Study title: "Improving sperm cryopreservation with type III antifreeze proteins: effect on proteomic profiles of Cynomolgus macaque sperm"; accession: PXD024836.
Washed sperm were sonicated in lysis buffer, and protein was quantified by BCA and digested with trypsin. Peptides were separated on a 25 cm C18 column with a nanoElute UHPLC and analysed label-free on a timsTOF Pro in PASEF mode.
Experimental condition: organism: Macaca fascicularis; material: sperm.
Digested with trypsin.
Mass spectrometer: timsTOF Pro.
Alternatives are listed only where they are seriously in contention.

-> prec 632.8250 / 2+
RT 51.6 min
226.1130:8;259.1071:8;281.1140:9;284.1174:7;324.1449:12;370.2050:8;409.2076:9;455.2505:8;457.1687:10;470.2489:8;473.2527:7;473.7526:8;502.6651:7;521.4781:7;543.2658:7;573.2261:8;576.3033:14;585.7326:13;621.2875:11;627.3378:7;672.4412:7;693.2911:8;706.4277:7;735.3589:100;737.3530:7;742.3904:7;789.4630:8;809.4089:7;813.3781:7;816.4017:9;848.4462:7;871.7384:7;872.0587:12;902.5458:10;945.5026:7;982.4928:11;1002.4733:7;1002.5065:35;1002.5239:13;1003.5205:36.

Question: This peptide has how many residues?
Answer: A total of 11 residues.

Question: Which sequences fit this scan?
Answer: VYGPLPQTFDK, 0.99

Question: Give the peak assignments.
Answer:
mz,ion
409.2076,y3
473.2527,y8(2+)
473.7526,y8(2+) M+1
621.2875,y5-NH3
627.3378,b6
735.3589,y6
848.4462,y7
945.5026,y8
1002.5239,y9
1003.5205,b9